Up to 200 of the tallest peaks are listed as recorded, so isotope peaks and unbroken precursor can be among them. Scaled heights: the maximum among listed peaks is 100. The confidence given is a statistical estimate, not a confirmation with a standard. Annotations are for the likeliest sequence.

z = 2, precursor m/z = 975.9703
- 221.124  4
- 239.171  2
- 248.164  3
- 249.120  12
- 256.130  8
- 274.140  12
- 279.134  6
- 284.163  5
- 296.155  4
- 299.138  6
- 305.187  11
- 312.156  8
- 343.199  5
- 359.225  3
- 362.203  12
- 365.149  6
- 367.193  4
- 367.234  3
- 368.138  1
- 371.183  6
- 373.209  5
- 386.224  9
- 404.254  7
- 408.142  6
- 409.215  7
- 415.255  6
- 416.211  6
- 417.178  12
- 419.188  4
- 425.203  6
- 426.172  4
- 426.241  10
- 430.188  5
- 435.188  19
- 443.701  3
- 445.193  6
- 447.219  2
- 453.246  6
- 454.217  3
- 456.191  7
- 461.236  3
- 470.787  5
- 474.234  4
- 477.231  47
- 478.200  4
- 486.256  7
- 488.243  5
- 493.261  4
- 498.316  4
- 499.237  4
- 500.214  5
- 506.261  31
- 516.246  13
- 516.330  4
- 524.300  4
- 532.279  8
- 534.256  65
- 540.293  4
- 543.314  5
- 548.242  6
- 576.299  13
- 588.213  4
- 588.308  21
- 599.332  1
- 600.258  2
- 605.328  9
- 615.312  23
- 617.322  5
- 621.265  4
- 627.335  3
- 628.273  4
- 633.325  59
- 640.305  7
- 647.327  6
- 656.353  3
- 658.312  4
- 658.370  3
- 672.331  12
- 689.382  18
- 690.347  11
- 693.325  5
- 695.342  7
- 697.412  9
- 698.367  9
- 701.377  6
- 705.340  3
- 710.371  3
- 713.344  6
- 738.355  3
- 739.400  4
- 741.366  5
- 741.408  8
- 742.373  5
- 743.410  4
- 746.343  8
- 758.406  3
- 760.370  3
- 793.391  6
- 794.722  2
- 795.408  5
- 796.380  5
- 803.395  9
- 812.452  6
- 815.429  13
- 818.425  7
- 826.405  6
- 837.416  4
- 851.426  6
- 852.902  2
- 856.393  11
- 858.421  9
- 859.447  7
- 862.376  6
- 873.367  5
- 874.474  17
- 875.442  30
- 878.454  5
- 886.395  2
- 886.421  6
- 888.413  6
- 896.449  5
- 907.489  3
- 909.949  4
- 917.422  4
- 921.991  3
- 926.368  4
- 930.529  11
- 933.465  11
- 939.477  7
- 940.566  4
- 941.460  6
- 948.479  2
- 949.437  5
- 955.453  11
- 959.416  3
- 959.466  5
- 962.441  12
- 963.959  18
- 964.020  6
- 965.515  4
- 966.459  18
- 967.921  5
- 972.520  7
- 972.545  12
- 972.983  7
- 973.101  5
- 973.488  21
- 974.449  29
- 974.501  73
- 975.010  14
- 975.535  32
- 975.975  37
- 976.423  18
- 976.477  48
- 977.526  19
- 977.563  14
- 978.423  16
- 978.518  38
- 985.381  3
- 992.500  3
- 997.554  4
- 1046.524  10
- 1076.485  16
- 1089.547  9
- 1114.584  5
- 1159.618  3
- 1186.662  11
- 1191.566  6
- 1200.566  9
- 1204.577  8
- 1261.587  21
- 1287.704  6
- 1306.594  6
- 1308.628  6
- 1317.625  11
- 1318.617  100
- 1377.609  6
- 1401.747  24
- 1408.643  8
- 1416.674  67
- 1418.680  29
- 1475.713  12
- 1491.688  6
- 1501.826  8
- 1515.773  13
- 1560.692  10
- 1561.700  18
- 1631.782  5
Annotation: 248.164 y2; 249.120 b2; 305.187 y3; 362.203 y4; 417.178 b4-18; 435.188 b4; 477.231 y5; 506.261 a5; 516.246 b5-18; 534.256 b5; 576.299 y6; 605.328 a6; 615.312 b6-18; 633.325 b6; 672.331 b7-18; 689.382 y7; 690.347 b7; 818.425 y8; 858.421 y9-17; 875.442 y9; 959.416 b10-18; 975.975 precursor(2+); 976.477 precursor(2+) iso1; 1076.485 b11; 1089.547 y11; 1204.577 y12; 1261.587 y13; 1318.617 y14; 1631.782 y17
Best hit: TFADVVGGDDVGEIVN[+0.9840]GGTK (prob. 99%)
Monoisotopic mass: 1949.9218 Da
Intensity explained: 34%
Bond coverage: 16 of 19
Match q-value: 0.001

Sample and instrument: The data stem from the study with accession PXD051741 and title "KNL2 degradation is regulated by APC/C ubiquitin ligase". The material is from Arabidopsis thaliana. Recorded for this sample: extract: IgG bead affinity purification, in-gel tryptic digest. The protease here was trypsin. For these measurements the instrument was maXis.